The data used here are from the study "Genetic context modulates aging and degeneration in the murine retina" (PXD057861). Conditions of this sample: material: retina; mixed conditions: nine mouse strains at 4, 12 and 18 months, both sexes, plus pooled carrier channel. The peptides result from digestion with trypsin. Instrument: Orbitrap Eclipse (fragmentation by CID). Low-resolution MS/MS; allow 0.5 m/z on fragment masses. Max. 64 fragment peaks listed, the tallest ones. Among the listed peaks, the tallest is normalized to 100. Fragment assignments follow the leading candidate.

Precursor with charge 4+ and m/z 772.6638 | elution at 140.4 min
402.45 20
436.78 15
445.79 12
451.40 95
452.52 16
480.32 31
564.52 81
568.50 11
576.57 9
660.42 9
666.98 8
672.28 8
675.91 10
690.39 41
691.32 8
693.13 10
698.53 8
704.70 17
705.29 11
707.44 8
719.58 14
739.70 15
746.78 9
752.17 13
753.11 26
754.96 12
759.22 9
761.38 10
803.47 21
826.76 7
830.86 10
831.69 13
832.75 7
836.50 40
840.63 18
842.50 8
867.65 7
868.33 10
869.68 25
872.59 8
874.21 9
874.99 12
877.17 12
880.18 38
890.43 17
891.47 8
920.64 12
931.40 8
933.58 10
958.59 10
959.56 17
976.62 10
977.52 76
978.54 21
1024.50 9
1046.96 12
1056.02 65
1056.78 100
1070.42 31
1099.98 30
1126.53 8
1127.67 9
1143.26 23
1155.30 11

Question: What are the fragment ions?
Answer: 451.40 y1, 452.52 y1 13C, 564.52 y2, 568.50 y7^2+, 666.98 b11-H2O^2+, 672.28 b5-H2O, 675.91 b11^2+, 690.39 b5, 691.32 b5 13C, 719.58 b12^2+, 803.47 b6, 836.50 y5, 840.63 b14^2+, 869.68 y12^2+, 890.43 b7, 891.47 b7 13C, 920.64 b15^2+, 959.56 b8-H2O, 977.52 b8, 978.54 b8 13C, 1056.02 y15^2+, 1070.42 b17^2+, 1126.53 b18^2+, 1143.26 y17^2+, 1155.30 b19^2+

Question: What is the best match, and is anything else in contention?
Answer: (+304.21)-AAEGGLSSPEFSELC(+57.02)IWLGSQIK(+304.21) 99%

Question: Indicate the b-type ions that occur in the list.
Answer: b5, b6, b7, b8, b11, b12, b14, b15, b17, b18 and b19.

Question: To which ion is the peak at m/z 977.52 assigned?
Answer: The identity of the m/z 977.52 peak is b8: the first 8 residues (AAEGGLSS), charge 1+.

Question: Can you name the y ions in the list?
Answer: y1, y2, y5, y7, y12, y15 and y17.

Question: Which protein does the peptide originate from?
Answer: Protein FAM98B (Fam98b, Q80VD1), residues 38 to 60.